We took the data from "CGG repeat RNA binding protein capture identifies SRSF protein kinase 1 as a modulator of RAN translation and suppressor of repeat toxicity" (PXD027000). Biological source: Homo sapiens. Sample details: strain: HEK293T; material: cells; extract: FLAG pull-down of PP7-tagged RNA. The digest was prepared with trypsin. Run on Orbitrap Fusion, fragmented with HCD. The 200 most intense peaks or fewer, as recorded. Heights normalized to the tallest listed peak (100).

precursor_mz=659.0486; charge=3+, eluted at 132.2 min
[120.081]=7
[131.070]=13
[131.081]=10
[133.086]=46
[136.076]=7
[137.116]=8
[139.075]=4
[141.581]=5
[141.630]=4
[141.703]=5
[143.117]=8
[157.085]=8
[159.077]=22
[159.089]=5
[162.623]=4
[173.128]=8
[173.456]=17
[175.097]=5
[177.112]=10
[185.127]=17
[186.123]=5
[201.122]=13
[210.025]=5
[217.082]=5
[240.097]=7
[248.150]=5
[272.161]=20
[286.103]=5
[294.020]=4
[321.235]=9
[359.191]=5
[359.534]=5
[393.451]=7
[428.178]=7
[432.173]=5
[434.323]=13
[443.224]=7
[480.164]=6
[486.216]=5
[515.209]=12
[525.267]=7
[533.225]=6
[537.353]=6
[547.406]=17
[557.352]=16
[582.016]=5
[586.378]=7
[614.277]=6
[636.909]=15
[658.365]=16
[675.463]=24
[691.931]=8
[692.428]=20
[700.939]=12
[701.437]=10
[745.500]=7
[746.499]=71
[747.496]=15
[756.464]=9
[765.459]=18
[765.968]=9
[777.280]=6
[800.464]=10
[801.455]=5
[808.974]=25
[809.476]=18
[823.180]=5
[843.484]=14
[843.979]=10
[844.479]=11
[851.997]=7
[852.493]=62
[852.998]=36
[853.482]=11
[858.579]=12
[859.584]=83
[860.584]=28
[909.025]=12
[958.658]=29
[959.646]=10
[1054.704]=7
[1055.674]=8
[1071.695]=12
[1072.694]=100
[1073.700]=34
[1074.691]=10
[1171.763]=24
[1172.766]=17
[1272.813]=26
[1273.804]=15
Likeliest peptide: TGLSSEQTVNVLAQILK[+8.0142]R[+10.0083] (prob. 99%)
Monoisotopic mass: 1974.1229 Da | Error: +0.6 ppm | Explained intensity: 68% | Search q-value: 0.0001 | Protein match: General transcription factor IIF subunit 1 (GTF2F1, P35269) | Position in protein: 482-499 | Protein's organism: Homo sapiens | Measured neutral mass: 1974.124 Da
Annotated peaks: 1072.694 = y9, 859.584 = y7, 746.499 = y6, 852.493 = y15^2, 852.998 = y15^2 13C, 1073.700 = y9 13C, 958.658 = y8, 860.584 = y7 13C, 1272.813 = y11, 808.974 = y14^2, 675.463 = y5, 1171.763 = y10, 159.077 = b2, 692.428 = y12-17^2, 272.161 = b3, 809.476 = y14^2 13C, 765.459 = y13^2, 1172.766 = y10 13C, 185.127 = y1, 547.406 = y4, 747.496 = y6 13C, 636.909 = y11^2, 843.484 = y15-18^2, 434.323 = y3, 201.122 = int. LS, 909.025 = y16^2, 700.939 = y12^2, 844.479 = y15-18^2 13C2, 800.464 = y14-17^2, 843.979 = y15-18^2 13C, 701.437 = y12^2 13C, 131.081 = a2, 321.235 = y2, 765.968 = y13^2 13C, 691.931 = y12-18^2, 1055.674 = y9-17, 173.128 = int. LS-28, 443.224 = int. QTVN, 432.173 = int. SSEQ, 359.191 = b4, 217.082 = int. SE